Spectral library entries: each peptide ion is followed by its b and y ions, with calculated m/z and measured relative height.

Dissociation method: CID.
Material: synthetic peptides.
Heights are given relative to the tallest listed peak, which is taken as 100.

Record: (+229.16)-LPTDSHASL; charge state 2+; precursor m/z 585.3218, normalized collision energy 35
290.171 (1.0) y3
315.148 (1.0) y6 2+
343.254 (4.0) b1
427.230 (23.0) y4
440.307 (3.0) b2
440.740 (59.0) b6 2+
476.258 (100.0) b7 2+
514.262 (18.0) y5
519.775 (82.0) b8 2+
541.355 (10.0) b3
656.382 (31.0) b4
743.414 (13.0) b5
827.389 (5.0) y8
880.473 (8.0) b6
951.510 (1.0) b7

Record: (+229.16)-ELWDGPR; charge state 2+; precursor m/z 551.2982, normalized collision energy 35
175.119 (6.0) y1
329.193 (74.0) y3
359.213 (4.0) b1
444.220 (1.0) y4
472.297 (5.0) b2
630.299 (2.0) y5
658.376 (3.0) b3
743.383 (3.0) y6
773.403 (100.0) b4
830.425 (4.0) b5
927.477 (1.0) b6

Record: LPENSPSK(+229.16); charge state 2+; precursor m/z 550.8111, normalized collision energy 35
211.144 (3.2) b2
324.200 (2.4) y4 2+
340.187 (6.5) b3
376.276 (12.9) y1
445.743 (4.0) y6 2+
454.230 (8.1) b4
463.308 (9.7) y2
494.269 (71.8) y7 2+
541.262 (100.0) b5
560.361 (80.7) y3
638.314 (1.6) b6
647.393 (24.2) y4
725.346 (1.6) b7
761.435 (23.4) y5
890.478 (8.1) y6
987.531 (0.8) y7

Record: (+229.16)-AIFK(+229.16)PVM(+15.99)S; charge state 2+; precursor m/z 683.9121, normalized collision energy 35
253.085 (5.0) y2
301.207 (47.0) b1
403.736 (2.0) y5 2+
414.291 (40.0) b2
449.206 (27.0) y4
459.812 (100.0) b4 2+
508.339 (5.0) b5 2+
533.812 (14.0) y7 2+
557.873 (51.0) b6 2+
561.360 (25.0) b3
631.391 (94.0) b7 2+
806.464 (21.0) y5
918.618 (49.0) b4
953.533 (48.0) y6
1066.617 (28.0) y7
1114.739 (2.0) b6

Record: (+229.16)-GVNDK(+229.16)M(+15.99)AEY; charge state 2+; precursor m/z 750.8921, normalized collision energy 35
287.192 (3.0) b1
386.260 (6.0) b2
486.798 (14.0) b5 2+
500.303 (5.0) b3
501.244 (1.0) y6 2+
560.315 (10.0) b6 2+
595.834 (14.0) b7 2+
615.330 (100.0) b4
660.355 (70.0) b8 2+
886.454 (44.0) y5
972.588 (2.0) b5
1001.481 (3.0) y6
1115.524 (5.0) y7
1214.592 (1.0) y8

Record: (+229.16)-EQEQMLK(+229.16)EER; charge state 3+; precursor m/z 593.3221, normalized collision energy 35
175.119 (5.0) y1
304.162 (27.0) y2
359.213 (5.0) b1
395.735 (1.0) y4 2+
433.204 (2.0) y3
452.277 (2.0) y5 2+
487.271 (7.0) b2
517.797 (1.0) y6 2+
581.826 (19.0) y7 2+
616.314 (12.0) b3
646.348 (2.0) y8 2+
673.381 (19.0) b7 2+
710.377 (9.0) y9 2+
737.902 (100.0) b8 2+
744.373 (8.0) b4
790.462 (1.0) y4
802.424 (55.0) b9 2+
875.413 (4.0) b5
903.546 (1.0) y5
988.497 (2.0) b6

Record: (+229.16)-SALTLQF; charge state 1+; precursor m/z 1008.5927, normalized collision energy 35
317.202 (5.0) b1
388.239 (15.0) b2
501.323 (31.0) b3
602.371 (57.0) b4
715.455 (71.0) b5
843.514 (100.0) b6

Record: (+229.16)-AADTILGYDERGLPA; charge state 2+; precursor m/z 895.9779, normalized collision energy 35
301.207 (6.0) b1
372.244 (7.0) b2
487.271 (57.0) b3
513.314 (11.0) y5
588.319 (18.0) b4
642.357 (94.0) y6
701.403 (29.0) b5
717.875 (20.0) b11 2+
746.386 (17.0) b12 2+
757.384 (6.0) y7
802.928 (70.0) b13 2+
814.487 (32.0) b6
851.454 (8.0) b14 2+
871.509 (11.0) b7
920.447 (5.0) y8
977.469 (35.0) y9
1034.572 (11.0) b8
1090.553 (34.0) y10
1149.599 (100.0) b9
1203.637 (11.0) y11
1278.641 (9.0) b10
1304.684 (74.0) y12
1419.711 (10.0) y13
1490.749 (12.0) y14
1491.764 (2.0) b12
1604.848 (7.0) b13

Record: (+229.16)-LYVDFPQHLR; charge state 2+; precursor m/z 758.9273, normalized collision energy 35
288.203 (2.0) y2
343.254 (11.0) b1
425.262 (2.0) y3
506.318 (13.0) b2
587.804 (2.0) y9 2+
605.386 (8.0) b3
615.329 (5.0) b8 2+
650.373 (10.0) y5
671.871 (4.0) b9 2+
720.413 (100.0) b4
797.442 (96.0) y6
867.481 (10.0) b5
912.469 (9.0) y7
1011.537 (7.0) y8
1092.593 (5.0) b7
1174.600 (14.0) y9
1229.652 (5.0) b8
1342.736 (4.0) b9

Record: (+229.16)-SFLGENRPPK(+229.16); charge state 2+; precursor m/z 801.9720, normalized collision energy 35
317.202 (21.0) b1
376.276 (70.0) y1
420.766 (23.0) y5 2+
464.271 (40.0) b2
473.328 (22.0) y2
485.288 (2.0) y6 2+
513.798 (5.0) y7 2+
517.285 (12.0) b7 2+
565.811 (10.0) b8 2+
570.381 (100.0) y3
577.355 (47.0) b3
614.338 (9.0) b9 2+
634.376 (15.0) b4
643.875 (30.0) y9 2+
726.482 (20.0) y4
763.419 (94.0) b5
840.525 (81.0) y5
877.462 (12.0) b6
969.568 (10.0) y6
1026.589 (59.0) y7
1033.563 (94.0) b7
1130.616 (5.0) b8
1139.673 (41.0) y8
1227.668 (3.0) b9
1286.742 (39.0) y9

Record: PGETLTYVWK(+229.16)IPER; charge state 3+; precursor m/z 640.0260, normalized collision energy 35
284.124 (5.6) b3
385.172 (5.6) b4
401.214 (16.7) y3
436.282 (5.6) y5 2+
498.256 (11.1) b5
514.298 (11.1) y4
529.321 (33.3) y6 2+
578.856 (16.7) y7 2+
599.304 (5.6) b6
660.387 (22.2) y8 2+
702.890 (11.1) b10 2+
710.911 (100.0) y9 2+
759.432 (16.7) b11 2+
767.453 (44.4) y10 2+
817.977 (55.6) y11 2+
871.556 (5.6) y5
872.480 (16.7) b13 2+
882.498 (50.0) y12 2+
911.009 (61.1) y13 2+